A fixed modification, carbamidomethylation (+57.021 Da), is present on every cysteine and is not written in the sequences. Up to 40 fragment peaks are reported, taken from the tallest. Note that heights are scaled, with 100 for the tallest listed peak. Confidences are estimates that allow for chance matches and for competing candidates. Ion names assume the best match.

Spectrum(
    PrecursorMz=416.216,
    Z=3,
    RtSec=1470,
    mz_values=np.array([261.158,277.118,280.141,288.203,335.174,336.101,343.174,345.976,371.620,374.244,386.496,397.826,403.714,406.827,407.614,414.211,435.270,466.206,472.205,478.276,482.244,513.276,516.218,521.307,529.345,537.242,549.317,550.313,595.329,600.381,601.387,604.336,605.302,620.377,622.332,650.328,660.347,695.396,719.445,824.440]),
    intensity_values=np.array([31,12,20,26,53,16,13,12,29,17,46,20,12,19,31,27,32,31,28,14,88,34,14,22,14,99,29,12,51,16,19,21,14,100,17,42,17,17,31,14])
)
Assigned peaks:
y7-H2O++ 403.714
y6 695.396
y7 824.440
First choice: AGFFEVINHGR - 0.60
Measured neutral mass: 1245.626 Da
Probably co-isolated: AHAGEALLFMGK [z=3] - b3 280.141, y3 335.174, b5 466.206, y4 482.244, b6 537.242, y5 595.329, b7 650.328

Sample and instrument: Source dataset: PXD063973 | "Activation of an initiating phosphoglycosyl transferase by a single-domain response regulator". Taxonomy: Myxococcus xanthus DK 1622. Experimental condition: strain: DK1622 background; material: cells. Digestion of the proteins employed trypsin. Peptides were fragmented with HCD and the spectra were recorded on Orbitrap Exploris 480.